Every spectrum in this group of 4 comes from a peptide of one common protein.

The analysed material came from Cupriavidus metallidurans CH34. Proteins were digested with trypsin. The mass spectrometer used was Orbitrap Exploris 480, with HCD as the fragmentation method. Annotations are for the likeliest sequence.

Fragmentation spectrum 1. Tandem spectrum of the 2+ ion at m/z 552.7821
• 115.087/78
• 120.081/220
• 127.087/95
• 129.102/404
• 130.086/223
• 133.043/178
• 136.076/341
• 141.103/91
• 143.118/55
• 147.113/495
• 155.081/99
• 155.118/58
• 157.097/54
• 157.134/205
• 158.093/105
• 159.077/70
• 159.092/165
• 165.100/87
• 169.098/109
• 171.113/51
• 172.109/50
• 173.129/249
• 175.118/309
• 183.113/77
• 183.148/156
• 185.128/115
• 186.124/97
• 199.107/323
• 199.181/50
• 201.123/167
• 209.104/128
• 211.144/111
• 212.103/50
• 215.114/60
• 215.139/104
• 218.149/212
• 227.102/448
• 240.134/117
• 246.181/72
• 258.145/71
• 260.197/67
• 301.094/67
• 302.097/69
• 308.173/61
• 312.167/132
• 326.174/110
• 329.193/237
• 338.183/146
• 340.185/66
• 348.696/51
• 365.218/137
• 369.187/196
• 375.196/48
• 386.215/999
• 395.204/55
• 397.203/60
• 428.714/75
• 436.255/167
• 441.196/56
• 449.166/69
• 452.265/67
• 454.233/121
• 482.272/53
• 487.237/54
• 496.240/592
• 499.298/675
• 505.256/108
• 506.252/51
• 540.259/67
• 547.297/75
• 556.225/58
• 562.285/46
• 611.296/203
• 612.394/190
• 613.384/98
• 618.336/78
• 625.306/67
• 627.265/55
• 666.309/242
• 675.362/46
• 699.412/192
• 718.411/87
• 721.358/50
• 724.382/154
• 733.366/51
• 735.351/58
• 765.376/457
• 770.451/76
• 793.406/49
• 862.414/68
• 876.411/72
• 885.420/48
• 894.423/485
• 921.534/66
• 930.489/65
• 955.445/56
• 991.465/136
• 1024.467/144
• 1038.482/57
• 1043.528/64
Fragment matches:
y1: 147.113
y2: 218.149
y3: 365.218
y4: 436.255
y6: 666.309
y7: 765.376
y8: 894.423
y9: 991.465
y9++: 496.240
b2: 211.144
b3: 340.185
y1-H2O: 129.102
y1-NH3: 130.086
y2-NH3: 201.123
y8-H2O: 876.411
y9-H2O++: 487.237
a2: 183.148
internal DDA: 302.097
internal PEVD: 441.196
internal DDAF: 449.166
internal PEVDD: 556.225
internal PEVDDA: 627.265
imm(F): 120.081
Possible sequences:
1. LPEVDDAFAK	99%

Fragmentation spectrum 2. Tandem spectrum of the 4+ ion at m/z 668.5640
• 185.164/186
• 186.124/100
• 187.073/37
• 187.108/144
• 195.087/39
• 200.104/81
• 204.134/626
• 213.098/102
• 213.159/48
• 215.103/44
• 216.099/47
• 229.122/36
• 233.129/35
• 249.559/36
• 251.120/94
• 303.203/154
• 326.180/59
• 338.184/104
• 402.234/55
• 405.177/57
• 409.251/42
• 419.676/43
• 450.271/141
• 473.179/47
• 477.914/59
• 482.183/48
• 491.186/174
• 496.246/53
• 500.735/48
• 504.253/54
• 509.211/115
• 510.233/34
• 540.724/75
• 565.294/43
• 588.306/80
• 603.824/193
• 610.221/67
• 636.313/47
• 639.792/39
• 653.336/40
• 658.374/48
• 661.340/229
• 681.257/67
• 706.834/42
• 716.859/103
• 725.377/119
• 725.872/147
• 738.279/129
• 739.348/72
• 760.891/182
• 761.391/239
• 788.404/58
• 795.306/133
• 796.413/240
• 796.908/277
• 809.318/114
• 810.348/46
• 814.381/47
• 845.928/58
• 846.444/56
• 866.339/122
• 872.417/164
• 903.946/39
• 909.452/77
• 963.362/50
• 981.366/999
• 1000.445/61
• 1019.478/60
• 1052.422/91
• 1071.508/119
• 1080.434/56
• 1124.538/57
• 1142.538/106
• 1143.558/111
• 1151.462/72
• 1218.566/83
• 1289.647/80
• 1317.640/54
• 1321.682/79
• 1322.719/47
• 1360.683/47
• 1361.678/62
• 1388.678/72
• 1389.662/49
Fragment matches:
y2: 204.134
y3: 303.203
y4: 450.271
y5: 565.294
y11++: 603.824
y12: 1321.682
y12++: 661.340
y13++: 725.377
y14++: 760.891
y15++: 796.413
y16++: 845.928
b6: 509.211
b8: 681.257
b9: 738.279
b10: 795.306
b11: 866.339
b12: 981.366
b12++: 491.186
b13: 1080.434
b13++: 540.724
b14: 1151.462
y2-H2O: 186.124
y2-NH3: 187.108
y13-NH3++: 716.859
b12-H2O: 963.362
b12-H2O++: 482.183
a3: 216.099
internal DA: 187.073
internal HG: 195.087
internal AQ: 200.104
internal DV: 215.103
y13++ isotope: 725.872
y14++ isotope: 761.391
y15++ isotope: 796.908
Possible sequences:
1. GDAGAHGDGGADVAAQN[+0.9840]GDRVTLDFVGK	98%

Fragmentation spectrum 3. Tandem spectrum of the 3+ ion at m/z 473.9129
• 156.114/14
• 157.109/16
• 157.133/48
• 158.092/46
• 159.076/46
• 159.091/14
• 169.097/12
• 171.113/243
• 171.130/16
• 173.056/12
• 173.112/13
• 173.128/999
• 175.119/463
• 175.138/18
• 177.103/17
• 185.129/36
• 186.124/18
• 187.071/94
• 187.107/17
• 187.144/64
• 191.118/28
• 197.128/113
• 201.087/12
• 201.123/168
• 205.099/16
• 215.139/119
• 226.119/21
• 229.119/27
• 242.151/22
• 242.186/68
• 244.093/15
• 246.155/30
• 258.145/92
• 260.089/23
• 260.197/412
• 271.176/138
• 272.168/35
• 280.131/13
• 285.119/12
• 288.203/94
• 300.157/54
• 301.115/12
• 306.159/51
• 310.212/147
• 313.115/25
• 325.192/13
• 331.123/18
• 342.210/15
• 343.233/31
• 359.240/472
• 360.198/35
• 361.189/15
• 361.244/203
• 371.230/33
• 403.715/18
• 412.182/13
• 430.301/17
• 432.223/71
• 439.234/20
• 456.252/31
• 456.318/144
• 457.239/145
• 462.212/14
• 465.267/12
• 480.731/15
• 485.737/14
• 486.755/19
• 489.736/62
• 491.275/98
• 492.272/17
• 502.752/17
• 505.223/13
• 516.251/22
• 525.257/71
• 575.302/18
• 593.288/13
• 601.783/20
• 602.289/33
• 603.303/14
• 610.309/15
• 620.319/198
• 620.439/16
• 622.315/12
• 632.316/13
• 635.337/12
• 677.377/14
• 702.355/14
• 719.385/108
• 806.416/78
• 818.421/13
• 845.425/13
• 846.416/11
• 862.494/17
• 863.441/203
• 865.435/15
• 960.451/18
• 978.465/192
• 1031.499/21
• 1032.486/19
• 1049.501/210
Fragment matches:
y1: 175.119
y2: 306.159
y3: 491.275
y4: 620.319
y5: 719.385
y5++: 360.198
y6: 806.416
y6++: 403.715
y7: 863.441
y7++: 432.223
y8: 978.465
y8++: 489.736
y9: 1049.501
y9++: 525.257
y11++: 610.309
b2: 201.123
b3: 258.145
b4: 371.230
y1-H2O: 157.109
y1-NH3: 158.092
y5-NH3: 702.355
y7-H2O: 845.425
y7-NH3: 846.416
y8-H2O: 960.451
y8-H2O++: 480.731
y9-H2O: 1031.499
y9-NH3: 1032.486
y9-H2O++: 516.251
a2: 173.128
a4: 343.233
internal IA-CO: 157.133
internal AD-CO: 159.076
internal SV-H2O: 169.097
internal LG: 171.113
internal DG: 173.056
internal IA: 185.129
internal AD: 187.071
internal SV: 187.107
internal VE: 229.119
internal GIA: 242.151
internal ADG: 244.093
internal DGS: 260.089
internal IAD: 300.157
internal ADGS: 331.123
Possible sequences:
1. SLGIADGSVEK[+57.0215]MR	90%

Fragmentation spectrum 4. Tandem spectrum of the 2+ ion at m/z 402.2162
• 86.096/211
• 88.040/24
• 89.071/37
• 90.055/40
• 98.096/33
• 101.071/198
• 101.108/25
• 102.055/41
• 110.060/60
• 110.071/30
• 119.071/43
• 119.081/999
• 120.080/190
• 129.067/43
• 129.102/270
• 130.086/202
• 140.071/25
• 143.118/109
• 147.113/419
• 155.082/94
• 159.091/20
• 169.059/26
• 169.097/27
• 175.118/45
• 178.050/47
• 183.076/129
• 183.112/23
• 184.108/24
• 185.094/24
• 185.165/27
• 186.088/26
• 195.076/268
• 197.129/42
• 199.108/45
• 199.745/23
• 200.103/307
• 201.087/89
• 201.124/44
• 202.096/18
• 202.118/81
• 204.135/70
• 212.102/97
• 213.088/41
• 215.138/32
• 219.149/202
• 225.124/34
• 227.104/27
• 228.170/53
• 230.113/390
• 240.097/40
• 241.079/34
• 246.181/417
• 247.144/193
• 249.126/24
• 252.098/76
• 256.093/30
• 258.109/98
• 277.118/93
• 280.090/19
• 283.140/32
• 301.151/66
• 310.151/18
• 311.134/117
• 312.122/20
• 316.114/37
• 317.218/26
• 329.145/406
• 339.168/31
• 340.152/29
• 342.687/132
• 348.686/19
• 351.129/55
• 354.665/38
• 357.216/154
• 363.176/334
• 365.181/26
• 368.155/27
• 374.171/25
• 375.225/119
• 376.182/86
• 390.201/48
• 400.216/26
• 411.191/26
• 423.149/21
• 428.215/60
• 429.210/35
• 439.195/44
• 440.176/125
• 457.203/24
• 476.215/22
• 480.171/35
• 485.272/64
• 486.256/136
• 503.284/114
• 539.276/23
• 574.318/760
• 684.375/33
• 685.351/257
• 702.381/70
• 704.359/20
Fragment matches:
y1: 147.113
y2: 246.181
y3: 375.225
y4: 503.284
y5: 574.318
y6: 702.381
b2: 230.113
b3: 301.151
b4: 429.210
y1-H2O: 129.102
y1-NH3: 130.086
y2-H2O: 228.170
y3-H2O: 357.216
y4-H2O: 485.272
y4-NH3: 486.256
y6-H2O: 684.375
y6-NH3: 685.351
y6-H2O++: 342.687
b2-H2O: 212.102
b2-NH3: 213.088
b3-H2O: 283.140
a2: 202.118
internal AQE-H2O: 311.134
internal AQE: 329.145
internal AQEV: 428.215
internal QAQE: 457.203
imm(Q): 101.071
imm(K): 101.108
imm(E): 102.055
Possible sequences:
1. TQAQEVK	99%

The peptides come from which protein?
Trigger factor (tig, Q1LM61).

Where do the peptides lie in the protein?
TQAQEVK (79-85), GDAGAHGDGGADVAAQNGDRVTLDFVGK (156-183), LPEVDDAFAK (257-266), SLGIADGSVEKMR (267-279).

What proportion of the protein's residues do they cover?
They account for 58 of the protein's 449 residues (13%).